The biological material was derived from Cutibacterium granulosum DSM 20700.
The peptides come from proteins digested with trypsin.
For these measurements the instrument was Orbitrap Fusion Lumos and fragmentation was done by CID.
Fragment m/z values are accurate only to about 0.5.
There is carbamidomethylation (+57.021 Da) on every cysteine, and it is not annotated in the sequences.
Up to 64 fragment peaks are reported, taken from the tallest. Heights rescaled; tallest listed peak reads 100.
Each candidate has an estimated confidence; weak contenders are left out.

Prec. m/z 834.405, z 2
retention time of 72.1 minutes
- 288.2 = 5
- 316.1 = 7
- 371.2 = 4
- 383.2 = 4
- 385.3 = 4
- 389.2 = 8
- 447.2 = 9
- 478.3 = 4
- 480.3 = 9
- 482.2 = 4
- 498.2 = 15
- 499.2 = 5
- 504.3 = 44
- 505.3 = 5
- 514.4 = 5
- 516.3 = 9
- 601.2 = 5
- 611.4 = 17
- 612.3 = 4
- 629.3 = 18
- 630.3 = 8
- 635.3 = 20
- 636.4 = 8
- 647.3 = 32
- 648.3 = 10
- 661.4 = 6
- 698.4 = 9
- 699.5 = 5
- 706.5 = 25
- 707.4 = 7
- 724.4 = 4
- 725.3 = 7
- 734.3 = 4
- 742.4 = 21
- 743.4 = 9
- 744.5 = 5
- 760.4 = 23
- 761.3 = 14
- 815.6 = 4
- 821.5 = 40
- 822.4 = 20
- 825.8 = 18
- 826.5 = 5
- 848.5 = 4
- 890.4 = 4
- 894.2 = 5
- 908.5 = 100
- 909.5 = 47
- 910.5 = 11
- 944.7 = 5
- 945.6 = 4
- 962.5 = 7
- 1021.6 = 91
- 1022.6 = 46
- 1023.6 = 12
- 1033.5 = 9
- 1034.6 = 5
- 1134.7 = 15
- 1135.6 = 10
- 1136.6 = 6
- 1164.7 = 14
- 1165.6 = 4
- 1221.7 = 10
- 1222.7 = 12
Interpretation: VTDMSIISDAMDTLR
Confidence: 99%
Other contenders: none
Matched intensity: 82% | Neutral mass: 1666.795 Da
Peaks accounted for:
908.5: y8
1021.6: y9
909.5: y8 isotope
1022.6: y9 isotope
504.3: y4
821.5: y7
647.3: b6
706.5: y6
760.4: b7
742.4: b7-H2O
822.4: y7 isotope
635.3: y5
629.3: b6-H2O
825.8: precursor-H2O++
611.4: y11++
1134.7: y10
761.3: b7 isotope
1164.7: b11
1221.7: y11
1135.6: y10 isotope
648.3: b6 isotope
516.3: b5-H2O
1033.5: b10
743.4: b7-H2O isotope
447.2: b4
389.2: y3
630.3: b6-H2O isotope
636.4: y5 isotope
316.1: b3
962.5: b9
707.4: y6 isotope
944.7: b9-H2O
505.3: y4 isotope
1034.6: b10 isotope
371.2: y3-H2O
890.4: y8-H2O
1165.6: b11 isotope
945.6: b9-H2O isotope